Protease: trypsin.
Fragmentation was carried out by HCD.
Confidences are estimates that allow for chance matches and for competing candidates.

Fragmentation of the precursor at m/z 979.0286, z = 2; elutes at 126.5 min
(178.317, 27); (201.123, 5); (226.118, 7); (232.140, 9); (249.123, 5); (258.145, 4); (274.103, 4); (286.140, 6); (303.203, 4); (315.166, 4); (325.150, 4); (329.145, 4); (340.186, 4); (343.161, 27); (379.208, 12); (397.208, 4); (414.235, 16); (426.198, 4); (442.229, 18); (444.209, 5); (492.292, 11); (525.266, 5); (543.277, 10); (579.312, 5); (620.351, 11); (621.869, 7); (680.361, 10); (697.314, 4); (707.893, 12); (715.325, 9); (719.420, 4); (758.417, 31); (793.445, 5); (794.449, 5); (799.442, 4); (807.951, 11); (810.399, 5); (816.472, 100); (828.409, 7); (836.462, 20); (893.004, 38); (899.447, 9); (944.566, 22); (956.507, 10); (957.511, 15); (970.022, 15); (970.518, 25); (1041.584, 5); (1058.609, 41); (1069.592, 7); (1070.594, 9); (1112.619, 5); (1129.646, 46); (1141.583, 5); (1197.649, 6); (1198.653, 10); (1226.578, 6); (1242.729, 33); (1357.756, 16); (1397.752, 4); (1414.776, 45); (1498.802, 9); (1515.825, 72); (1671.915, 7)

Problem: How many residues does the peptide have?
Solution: The peptide has 19 residues.

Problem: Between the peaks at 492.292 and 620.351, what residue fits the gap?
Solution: Gap: 128.059 | Match: glutamine (Q) | Residue mass: 128.059

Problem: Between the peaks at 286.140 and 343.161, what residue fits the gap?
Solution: Spacing 57.021 -> glycine (G), residue mass 57.021.

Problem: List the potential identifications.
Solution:
1. GDLGVTGDLANKPVQLFGR	99%

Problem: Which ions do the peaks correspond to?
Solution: 201.123 int. VT | 232.140 y2 | 258.145 a3 | 274.103 int. TGD | 286.140 b3 | 315.166 a4 | 325.150 b4-H2O | 343.161 b4 | 379.208 y3 | 414.235 a5 | 442.229 b5 | 492.292 y4 | 525.266 b6-H2O | 543.277 b6 | 620.351 y5 | 621.869 y11^2 | 697.314 b8-H2O | 707.893 y13^2 | 715.325 b8 | 719.420 y6 | 758.417 y14^2 | 799.442 y7-NH3 | 807.951 y15^2 | 810.399 b9-H2O | 816.472 y7 | 828.409 b9 | 836.462 y16^2 | 893.004 y17^2 | 899.447 b10 | 944.566 y8 | 970.022 prec-H2O^2 | 970.518 prec-NH3^2 | 1041.584 y9-NH3 | 1058.609 y9 | 1112.619 y10-NH3 | 1129.646 y10 | 1141.583 b12 | 1242.729 y11 | 1357.756 y12 | 1397.752 y13-NH3 | 1414.776 y13 | 1498.802 y14-NH3 | 1515.825 y14 | 1671.915 y16

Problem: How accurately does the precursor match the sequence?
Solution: Error in ppm: -0.1 (calculated m/z 979.0287).

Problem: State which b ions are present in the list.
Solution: b3, b4, b5, b6, b8, b9, b10 and b12.